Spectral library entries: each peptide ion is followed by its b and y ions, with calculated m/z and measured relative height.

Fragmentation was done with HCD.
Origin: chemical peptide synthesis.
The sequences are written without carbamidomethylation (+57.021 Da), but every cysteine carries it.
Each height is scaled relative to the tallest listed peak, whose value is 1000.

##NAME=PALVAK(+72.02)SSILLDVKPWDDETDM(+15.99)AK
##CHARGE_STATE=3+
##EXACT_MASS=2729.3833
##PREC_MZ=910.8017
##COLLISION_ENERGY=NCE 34
147.113:90 [y1]
169.097:972 [b2]
218.150:78 [y2]
282.181:1000 [b3]
326.705:16 [b6++]
365.185:145 [y3]
381.250:302 [b4]
452.287:188 [b5]
480.212:65 [y4]
581.260:67 [y5]
612.248:149 [y10++]
652.403:116 [b6]
676.295:50 [y11++]
710.303:111 [y6]
725.830:24 [y12++]
739.435:77 [b7]
783.343:21 [y13++]
825.329:92 [y7]
826.467:55 [b8]
896.427:29 [y15++]
939.551:68 [b9]
940.356:108 [y8]
996.485:35 [y17++]
1040.001:69 [y18++]
1052.635:67 [b10]
1126.436:59 [y9]
1140.059:47 [y19++]
1175.578:122 [y20++]
1223.489:870 [y10]
1225.112:72 [y21++]
1280.746:51 [b12]
1351.583:117 [y11]
1450.652:118 [y12]
1565.679:104 [y13]
1678.763:61 [y14]
1791.847:47 [y15]

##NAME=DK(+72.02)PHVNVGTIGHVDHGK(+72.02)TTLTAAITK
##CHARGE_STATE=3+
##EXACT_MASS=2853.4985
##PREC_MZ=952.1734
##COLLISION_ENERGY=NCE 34
147.113:645 [y1]
248.160:1000 [y2]
316.150:686 [b2]
361.245:230 [y3]
432.282:323 [y4]
550.262:520 [b4]
763.373:215 [b6]
771.389:254 [b14++]
861.463:200 [y16++]
997.039:200 [y19++]
1103.595:571 [y21++]
1247.638:333 [b23++]
1270.185:290 [y24++]

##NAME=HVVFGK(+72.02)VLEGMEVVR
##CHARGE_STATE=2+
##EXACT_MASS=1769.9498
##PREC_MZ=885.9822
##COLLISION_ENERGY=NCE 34
175.119:368 [y1]
237.135:1000 [b2]
274.187:43 [y2]
336.203:393 [b3]
373.256:84 [y3]
483.271:92 [b4]
540.293:37 [b5]
690.360:246 [y6]
740.409:122 [b6]
819.403:115 [y7]
839.477:62 [b7]
932.487:272 [y8]
1031.555:217 [y9]
1231.672:104 [y10]
1288.693:464 [y11]
1435.761:746 [y12]
1534.830:933 [y13]
1596.845:70 [b14]
1633.898:151 [y14]

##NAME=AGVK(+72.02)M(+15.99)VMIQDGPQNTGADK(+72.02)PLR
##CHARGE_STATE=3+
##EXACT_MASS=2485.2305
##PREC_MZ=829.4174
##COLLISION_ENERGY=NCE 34
129.066:78 [b2]
175.119:681 [y1]
228.134:427 [b3]
385.256:633 [y3]
428.250:190 [b4]
575.286:172 [b5]
585.372:613 [y4]
634.833:196 [y11++]
663.344:96 [y12++]
674.354:513 [b6]
700.399:296 [y5]
771.436:198 [y6]
805.395:343 [b7]
828.457:1000 [y7]
829.897:289 [b15++]
929.505:506 [y8]
1043.548:630 [y9]
1171.607:125 [y10]
1218.586:97 [b11]
1268.659:200 [y11]
1325.681:105 [y12]
1440.708:137 [y13]